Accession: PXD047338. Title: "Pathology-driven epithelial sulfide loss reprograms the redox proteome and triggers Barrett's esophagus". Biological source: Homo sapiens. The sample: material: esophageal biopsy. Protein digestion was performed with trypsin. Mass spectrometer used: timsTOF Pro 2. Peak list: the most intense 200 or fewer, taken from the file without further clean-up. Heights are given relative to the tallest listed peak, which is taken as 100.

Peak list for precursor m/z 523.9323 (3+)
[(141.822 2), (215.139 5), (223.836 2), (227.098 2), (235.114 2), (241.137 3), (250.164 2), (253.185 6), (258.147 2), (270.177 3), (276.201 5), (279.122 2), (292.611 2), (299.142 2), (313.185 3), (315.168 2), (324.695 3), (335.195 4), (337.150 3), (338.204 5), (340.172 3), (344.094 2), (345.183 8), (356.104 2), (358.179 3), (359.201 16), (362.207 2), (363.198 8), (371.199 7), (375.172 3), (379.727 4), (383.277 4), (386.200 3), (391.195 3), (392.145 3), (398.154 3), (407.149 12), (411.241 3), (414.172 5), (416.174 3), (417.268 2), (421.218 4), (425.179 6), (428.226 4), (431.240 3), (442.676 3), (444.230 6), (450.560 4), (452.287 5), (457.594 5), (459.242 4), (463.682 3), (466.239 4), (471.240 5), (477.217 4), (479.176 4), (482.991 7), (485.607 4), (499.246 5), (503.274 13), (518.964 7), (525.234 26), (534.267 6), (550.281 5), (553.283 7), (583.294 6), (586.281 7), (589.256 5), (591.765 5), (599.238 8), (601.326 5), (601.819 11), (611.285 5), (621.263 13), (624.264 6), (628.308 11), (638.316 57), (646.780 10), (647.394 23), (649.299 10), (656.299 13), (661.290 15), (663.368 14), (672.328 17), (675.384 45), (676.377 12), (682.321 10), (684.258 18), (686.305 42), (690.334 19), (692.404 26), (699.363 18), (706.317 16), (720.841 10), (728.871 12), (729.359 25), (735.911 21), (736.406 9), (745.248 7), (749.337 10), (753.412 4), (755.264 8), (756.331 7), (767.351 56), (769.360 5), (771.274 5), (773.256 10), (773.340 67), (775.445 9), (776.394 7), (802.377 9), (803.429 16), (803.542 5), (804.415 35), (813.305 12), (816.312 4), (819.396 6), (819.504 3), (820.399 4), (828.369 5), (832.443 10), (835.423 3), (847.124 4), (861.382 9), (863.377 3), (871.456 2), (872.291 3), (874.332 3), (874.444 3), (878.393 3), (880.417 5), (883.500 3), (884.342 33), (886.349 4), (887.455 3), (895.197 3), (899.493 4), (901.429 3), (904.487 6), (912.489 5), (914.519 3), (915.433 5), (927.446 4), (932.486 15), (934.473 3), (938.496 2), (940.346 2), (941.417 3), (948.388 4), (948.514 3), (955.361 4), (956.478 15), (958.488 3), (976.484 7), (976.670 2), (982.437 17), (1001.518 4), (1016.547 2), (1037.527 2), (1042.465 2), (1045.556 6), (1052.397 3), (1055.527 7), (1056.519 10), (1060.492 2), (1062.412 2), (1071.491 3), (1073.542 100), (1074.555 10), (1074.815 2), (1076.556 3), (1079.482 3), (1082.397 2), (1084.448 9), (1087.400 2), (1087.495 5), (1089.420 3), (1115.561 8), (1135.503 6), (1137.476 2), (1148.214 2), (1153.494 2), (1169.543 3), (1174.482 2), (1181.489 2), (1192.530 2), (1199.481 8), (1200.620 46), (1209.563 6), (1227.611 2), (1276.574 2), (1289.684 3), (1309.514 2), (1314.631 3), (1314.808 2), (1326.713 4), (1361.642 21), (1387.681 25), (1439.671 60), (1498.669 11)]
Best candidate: LLREYQELM(diox)NTK
Estimated confidence: 90%
Mods: dioxidation on M9; Formula: C67H112N18O23S; Calculated monoisotopic mass: 1568.7868 Da; Intensity explained: 19%; Cleavages seen: 8 of 11; Source protein: Keratin, type II cytoskeletal 5 (KRT5, P13647); Protein positions: 449-460; Protein's organism: Homo sapiens; Residues the ladder does not order: E4-Y5, N10-K12
Identified fragments:
y3-NH3: 345.183
y3: 362.207
y6-H2O++: 375.172
b3: 383.277
y5: 638.316
y10++: 672.328
b5: 675.384
y11++: 728.871
y6-H2O: 749.337
y6: 767.351
a6: 775.445
b6: 803.429
y7-NH3: 878.393
a7: 904.487
b7: 932.486
b8: 1045.556
y11-NH3: 1439.671